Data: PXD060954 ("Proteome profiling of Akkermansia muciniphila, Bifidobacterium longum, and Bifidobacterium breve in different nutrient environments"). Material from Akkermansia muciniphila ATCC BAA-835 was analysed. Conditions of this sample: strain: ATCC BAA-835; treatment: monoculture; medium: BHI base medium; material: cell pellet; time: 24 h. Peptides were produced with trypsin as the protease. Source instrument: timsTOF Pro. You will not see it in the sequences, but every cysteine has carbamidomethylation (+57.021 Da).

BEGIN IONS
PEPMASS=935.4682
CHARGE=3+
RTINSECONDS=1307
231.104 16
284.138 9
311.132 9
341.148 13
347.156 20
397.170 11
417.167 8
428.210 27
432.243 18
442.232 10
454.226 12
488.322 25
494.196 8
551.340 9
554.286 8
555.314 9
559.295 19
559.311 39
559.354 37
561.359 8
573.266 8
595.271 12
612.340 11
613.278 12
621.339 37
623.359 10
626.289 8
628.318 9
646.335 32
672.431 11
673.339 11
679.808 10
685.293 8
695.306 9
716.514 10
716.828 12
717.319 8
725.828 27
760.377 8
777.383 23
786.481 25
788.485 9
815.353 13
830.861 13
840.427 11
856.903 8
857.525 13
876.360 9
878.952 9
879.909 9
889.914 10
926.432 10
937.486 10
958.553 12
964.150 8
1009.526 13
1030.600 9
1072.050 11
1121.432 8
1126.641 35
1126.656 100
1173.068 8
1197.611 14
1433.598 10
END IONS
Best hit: TTSGLVSMSNGQTEGLDPATANLATVIR - 90%
Modified residues: none
Formula: C116H198N34O44S
Bond coverage: 12 of 27
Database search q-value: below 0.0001
Neutral mass: 2803.383 Da
Order not fixed by the main ion series: T1-G4, L5-V6, S9-L16, P18-A19, T25-R28
Fragment assignments:
  347.156 b4
  442.232 b5-H2O
  488.322 y4
  555.314 y11-NH3++
  559.311 b6
  559.354 y5
  612.340 y12-H2O++
  621.339 y12++
  628.318 b7-H2O
  646.335 b7
  672.431 y6
  777.383 b8
  786.481 y7
  857.525 y8
  958.553 y9
  1126.656 y11
  1433.598 b15-NH3